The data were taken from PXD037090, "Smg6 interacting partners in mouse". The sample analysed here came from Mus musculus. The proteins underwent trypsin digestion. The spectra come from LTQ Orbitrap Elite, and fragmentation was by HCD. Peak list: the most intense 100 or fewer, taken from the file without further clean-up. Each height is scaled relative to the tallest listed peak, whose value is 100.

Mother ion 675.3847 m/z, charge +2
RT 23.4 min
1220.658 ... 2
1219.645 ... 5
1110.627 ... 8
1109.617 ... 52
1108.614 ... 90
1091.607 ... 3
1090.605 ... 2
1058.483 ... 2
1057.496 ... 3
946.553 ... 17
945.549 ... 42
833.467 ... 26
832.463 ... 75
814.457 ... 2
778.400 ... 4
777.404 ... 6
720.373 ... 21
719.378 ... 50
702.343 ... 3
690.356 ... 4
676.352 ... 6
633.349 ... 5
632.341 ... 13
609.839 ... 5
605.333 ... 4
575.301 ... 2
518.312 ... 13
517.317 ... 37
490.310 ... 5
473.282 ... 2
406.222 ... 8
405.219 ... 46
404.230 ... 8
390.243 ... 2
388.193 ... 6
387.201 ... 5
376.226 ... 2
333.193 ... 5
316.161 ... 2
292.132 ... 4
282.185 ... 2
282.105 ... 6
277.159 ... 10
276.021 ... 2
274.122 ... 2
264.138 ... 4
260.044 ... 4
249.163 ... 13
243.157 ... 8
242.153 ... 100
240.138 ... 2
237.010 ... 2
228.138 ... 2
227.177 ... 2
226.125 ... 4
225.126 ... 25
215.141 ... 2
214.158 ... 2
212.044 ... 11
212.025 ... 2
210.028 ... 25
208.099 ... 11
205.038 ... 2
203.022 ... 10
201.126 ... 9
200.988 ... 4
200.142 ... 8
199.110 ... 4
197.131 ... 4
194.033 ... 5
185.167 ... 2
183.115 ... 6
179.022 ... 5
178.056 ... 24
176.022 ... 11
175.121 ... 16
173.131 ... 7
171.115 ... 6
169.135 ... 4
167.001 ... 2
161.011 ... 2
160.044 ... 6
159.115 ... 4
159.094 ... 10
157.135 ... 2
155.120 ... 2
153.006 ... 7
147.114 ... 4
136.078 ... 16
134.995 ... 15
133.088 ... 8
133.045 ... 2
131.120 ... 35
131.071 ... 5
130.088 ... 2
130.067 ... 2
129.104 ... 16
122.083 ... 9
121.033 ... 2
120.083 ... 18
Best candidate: LQYIISDLASAR
Confidence in the match: 0.90
Formula: C60H100N16O19; Precursor mass error: +14.6 ppm; Share of listed intensity explained: 64%; Backbone bonds with an ion: 9 of 11; Source protein: Germ cell-less protein-like 1 (Gmcl1, Q920G9); Organism: Mus musculus
What each peak is: 242.15: b2+, 1108.61: y10+, 832.46: y8+, 1109.62: y10+ M+1, 719.38: y7+, 405.22: b3+, 945.55: y9+, 517.32: y5+, 833.47: y8+ M+1, 225.13: b2-NH3+, 946.55: y9+ M+1, 136.08: Y immonium, 175.12: y1+, 632.34: y6+, 249.16: int(YI-CO), 277.16: int(YI), 201.13: int(IS), 406.22: b3+ M+1, 1110.63: y10+ M+2, 404.23: y4+, 243.16: b2+ M+1, 173.13: int(IS-CO), 183.12: int(IS-H2O), 388.19: b3-NH3+, 633.35: y6+ M+1, 1219.65: y11-NH3+, 609.84: y11-H2O++, 333.19: y3+, 292.13: int(QY), 264.14: int(QY-CO), 214.16: a2+, 1220.66: y11-NH3+ M+1, 390.24: int(YII), 473.28: y9++, 1090.61: y10-H2O+, 814.46: y8-H2O+, 227.18: int(II)